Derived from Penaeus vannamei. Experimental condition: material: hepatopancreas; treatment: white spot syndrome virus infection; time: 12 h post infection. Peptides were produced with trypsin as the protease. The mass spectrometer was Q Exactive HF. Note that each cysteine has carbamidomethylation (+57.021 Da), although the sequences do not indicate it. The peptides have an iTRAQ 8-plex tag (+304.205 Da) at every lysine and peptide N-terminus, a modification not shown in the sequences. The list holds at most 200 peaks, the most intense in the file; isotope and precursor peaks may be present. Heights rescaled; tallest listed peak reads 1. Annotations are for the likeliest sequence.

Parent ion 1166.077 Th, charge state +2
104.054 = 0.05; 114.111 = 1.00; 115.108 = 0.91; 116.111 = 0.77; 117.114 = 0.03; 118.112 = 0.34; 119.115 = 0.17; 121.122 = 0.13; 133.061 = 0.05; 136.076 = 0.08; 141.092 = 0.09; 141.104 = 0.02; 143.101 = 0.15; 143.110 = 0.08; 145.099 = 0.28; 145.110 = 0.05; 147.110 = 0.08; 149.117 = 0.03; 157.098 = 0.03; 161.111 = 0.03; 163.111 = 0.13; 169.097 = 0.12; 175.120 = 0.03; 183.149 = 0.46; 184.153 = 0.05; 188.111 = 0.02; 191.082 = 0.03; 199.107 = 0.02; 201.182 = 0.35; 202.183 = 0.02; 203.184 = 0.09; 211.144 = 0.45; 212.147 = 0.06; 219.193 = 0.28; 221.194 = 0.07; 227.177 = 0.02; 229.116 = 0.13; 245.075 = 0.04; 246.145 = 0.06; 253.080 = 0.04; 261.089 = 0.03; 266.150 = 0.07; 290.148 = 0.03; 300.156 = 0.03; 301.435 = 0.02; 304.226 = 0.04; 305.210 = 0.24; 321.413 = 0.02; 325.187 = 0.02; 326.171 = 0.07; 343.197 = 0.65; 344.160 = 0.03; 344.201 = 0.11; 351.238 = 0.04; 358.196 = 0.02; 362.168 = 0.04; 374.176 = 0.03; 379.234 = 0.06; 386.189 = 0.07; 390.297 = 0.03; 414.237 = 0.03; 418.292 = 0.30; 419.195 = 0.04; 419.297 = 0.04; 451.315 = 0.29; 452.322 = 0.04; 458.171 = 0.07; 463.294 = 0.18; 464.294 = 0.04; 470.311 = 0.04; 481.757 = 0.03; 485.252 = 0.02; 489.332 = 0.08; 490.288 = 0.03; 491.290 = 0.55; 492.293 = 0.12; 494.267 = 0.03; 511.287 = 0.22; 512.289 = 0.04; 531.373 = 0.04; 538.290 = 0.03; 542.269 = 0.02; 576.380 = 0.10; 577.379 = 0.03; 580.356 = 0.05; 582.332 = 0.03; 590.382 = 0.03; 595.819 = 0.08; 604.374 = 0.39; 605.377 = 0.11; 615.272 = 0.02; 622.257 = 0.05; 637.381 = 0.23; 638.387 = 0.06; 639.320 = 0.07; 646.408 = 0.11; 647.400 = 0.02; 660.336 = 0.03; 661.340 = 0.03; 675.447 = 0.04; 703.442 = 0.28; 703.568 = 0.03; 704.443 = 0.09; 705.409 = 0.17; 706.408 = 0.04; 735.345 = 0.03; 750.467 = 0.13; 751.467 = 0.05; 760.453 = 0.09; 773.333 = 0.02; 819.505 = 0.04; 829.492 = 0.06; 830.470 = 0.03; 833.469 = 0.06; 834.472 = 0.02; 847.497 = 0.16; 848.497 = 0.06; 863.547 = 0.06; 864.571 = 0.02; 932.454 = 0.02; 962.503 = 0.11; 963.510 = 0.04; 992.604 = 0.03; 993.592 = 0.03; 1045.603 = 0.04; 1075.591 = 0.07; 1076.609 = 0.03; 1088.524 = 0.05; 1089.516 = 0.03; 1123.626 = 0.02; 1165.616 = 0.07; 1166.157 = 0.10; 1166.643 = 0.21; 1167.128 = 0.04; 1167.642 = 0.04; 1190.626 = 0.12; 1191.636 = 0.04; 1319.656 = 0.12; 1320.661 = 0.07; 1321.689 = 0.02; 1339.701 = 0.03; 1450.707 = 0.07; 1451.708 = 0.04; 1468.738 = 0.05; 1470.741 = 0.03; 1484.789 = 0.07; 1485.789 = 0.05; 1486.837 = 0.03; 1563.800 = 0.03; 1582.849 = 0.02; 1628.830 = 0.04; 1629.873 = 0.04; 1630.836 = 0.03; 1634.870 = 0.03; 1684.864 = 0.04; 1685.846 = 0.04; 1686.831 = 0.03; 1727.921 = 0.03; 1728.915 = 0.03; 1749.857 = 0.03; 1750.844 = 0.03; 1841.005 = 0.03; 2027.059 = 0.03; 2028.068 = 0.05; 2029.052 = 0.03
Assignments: 104.054 [immonium M], 114.111 [tag reporter], 115.108 [tag reporter], 116.111 [tag reporter], 117.114 [tag reporter], 118.112 [tag reporter], 119.115 [tag reporter], 121.122 [tag reporter], 133.061 [y_1], 229.116 [y_2-NH3], 246.145 [y_2], 266.150 [int PAP], 300.156 [int LAD], 325.187 [y_3-H2O], 326.171 [y_3-NH3], 343.197 [y_3], 344.201 [y_3 isotope], 374.176 [int EML], 379.234 [int PAPI], 390.297 [a_1], 414.237 [y_4], 418.292 [b_1], 419.297 [b_1 isotope], 489.332 [b_2], 494.267 [y_5-NH3], 511.287 [y_5], 512.289 [y_5 isotope], 582.332 [y_6], 590.382 [b_3], 705.409 [b_4], 706.408 [b_4 isotope], 833.469 [b_5], 834.472 [b_5 isotope], 962.503 [b_6], 963.510 [b_6 isotope], 1075.591 [b_7], 1190.626 [b_8], 1191.636 [b_8 isotope], 1319.656 [b_9], 1320.661 [b_9 isotope], 1450.707 [b_10], 1451.708 [b_10 isotope], 1563.800 [b_11], 1749.857 [b_13]
Candidate peptides:
* IATDQELDEMLADAPAPIN: near certain, 99%
Formula: C93[13C]7H163N24[15N]O36S | Matched intensity: 41% | Bonds covered: 17 of 18 | Taxon: Penaeus vannamei | Termini: one end was not made by the enzyme